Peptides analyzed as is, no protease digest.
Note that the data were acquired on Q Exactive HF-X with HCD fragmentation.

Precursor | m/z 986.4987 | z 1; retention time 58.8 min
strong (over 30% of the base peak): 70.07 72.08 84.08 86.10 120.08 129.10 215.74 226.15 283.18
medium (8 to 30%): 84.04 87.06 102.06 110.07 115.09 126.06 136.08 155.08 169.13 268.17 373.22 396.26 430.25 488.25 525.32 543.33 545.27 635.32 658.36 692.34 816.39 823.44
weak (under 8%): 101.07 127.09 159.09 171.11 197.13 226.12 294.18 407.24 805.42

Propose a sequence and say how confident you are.
- IGPKFDFY, probability 99%

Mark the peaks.
70.07 (Imm-P) | 84.08 (Imm-K-NH3) | 86.10 (Imm-L/I) | 120.08 (Imm-F) | 136.08 (Imm-Y) | 171.11 (b2) | 268.17 (b3) | 283.18 (int GPK) | 373.22 (int PKF) | 396.26 (b4) | 430.25 (int GPKF) | 488.25 (int PKFD) | 525.32 (b5-H2O) | 543.33 (b5) | 635.32 (int PKFDF) | 658.36 (b6) | 805.42 (b7) | 816.39 (y6)

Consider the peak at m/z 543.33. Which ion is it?
The signal at m/z 543.33 is annotated b5: the first 5 residues (IGPKF), charge 1+.

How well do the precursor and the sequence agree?
Using the theoretical m/z of 986.4982, one obtains an error of +0.5 ppm.

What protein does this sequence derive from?
Uncharacterized protein (HERILL_LOCUS7955, A0A7R8UQI8), residues 535 to 542.

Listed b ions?
b2, b3, b4, b5, b6 and b7.